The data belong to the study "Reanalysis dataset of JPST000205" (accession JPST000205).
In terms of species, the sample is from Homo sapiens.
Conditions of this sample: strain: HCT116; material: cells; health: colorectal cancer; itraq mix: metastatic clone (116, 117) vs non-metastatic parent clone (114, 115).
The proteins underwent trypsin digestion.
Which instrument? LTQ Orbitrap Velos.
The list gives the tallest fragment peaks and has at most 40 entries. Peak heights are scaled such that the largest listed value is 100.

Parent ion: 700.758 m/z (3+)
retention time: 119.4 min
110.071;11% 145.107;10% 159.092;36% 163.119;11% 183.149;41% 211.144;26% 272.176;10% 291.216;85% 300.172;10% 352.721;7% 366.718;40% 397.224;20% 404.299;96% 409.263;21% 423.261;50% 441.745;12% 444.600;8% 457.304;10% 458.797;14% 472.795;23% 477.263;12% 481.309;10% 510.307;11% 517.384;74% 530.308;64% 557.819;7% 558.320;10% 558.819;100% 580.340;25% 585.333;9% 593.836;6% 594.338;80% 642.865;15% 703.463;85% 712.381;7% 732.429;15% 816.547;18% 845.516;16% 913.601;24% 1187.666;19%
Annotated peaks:
558.82	b7^2+
404.30	y2
291.22	y1
703.46	y4
594.34	b8^2+
517.38	y3
530.31	b6^2+
423.26	b4^2+
183.15	internal PL-CO
366.72	b3^2+
159.09	immonium W
211.14	internal PL
913.60	y6
472.80	b5^2+
397.22	internal PLW
1187.67	b8
816.55	y5
845.52	b4
732.43	b3
642.87	b9^2+
510.31	internal PLWL
300.17	internal LW
145.11	whole tag
272.18	internal LW-CO
457.30	y6^2+
585.33	b8-H2O^2+
Peptide call: [iTRAQ4plex]-WK[iTRAQ4plex]ELVDGAPLWLLK[iTRAQ4plex] (99%)
Elemental formula: C94[13C]9H162N21[15N]3O22
Explained intensity: 86%
Bond coverage: 11 of 13
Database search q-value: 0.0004
Protein match: F-box only protein 2 (FBXO2, Q9UK22)
Protein positions: 78-91
Residues whose order the peaks leave open: W1-E3